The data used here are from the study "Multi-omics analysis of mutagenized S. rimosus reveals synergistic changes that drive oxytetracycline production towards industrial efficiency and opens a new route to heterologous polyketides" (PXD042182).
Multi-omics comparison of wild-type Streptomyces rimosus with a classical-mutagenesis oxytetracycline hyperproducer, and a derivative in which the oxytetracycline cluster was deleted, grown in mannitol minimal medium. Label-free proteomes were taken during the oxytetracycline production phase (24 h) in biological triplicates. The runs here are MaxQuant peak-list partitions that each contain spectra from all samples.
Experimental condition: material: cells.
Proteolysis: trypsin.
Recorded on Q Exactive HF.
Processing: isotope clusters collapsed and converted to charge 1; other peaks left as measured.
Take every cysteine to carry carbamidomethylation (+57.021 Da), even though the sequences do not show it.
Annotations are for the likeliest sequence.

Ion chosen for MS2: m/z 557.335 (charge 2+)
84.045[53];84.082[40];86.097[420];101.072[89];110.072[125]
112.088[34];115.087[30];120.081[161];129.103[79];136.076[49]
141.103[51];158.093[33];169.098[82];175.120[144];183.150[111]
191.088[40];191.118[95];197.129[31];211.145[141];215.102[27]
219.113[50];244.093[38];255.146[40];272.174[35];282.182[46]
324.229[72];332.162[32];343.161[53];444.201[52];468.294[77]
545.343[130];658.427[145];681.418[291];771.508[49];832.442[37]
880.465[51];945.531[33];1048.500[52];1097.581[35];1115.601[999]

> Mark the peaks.
* 175.120 = y1 +R
* 545.343 = y5
* 658.427 = y6 +L
* 771.508 = y7 +L
* 215.102 = b2 +VD
* 343.161 = b3 +Q
* 158.093 = y1-NH3
* 84.045 = Imm-Q-NH3
* 86.097 = Imm-L/I
* 101.072 = Imm-Q
* 112.088 = Imm-R-NH3

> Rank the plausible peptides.
VDQLLGSLLR
P(correct): 0.99

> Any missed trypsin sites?
It has none.

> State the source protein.
Linear gramicidin synthase subunit B (lgrB7, A0ABY3Z138), residues 1947 to 1956.

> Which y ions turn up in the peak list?
y1, y5, y6 and y7.

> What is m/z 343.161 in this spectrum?
The ion b3 accounts for m/z 343.161: the first 3 residues (VDQ), charge 1+.